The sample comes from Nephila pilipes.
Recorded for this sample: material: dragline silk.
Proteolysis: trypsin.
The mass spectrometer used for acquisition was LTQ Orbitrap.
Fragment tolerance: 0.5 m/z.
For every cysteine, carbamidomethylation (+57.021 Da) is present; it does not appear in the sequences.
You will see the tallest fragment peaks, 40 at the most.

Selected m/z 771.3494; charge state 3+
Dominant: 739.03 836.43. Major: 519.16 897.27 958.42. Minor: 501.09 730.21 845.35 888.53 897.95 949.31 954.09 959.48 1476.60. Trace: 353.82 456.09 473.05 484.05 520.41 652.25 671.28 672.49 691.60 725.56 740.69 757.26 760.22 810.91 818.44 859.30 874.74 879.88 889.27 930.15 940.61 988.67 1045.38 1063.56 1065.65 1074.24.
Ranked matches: {"GGGFSIPSGGGGGGGFNIPSGGGSGGGGF": "90%"}
Modified residues: none
Formula: C99H142N30O35
Theoretical neutral mass: 2311.0254 Da
Intensity explained: 64%
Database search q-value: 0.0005
Source protein: Uncharacterized protein (NPIL_72661, A0A8X6MMH5)
Location: 328-356
Organism: Nephila pilipes
Neutral mass: 2311.026 Da
Identified fragments: 652.25 = y9, 836.43 = y11, 949.31 = y12, 897.27 = y23(2+), 519.16 = b6, 760.22 = b9, 1045.38 = b14, 1476.60 = b18, 859.30 = b21(2+), 501.09 = b6-H2O, 739.03 = b18(2+) or y10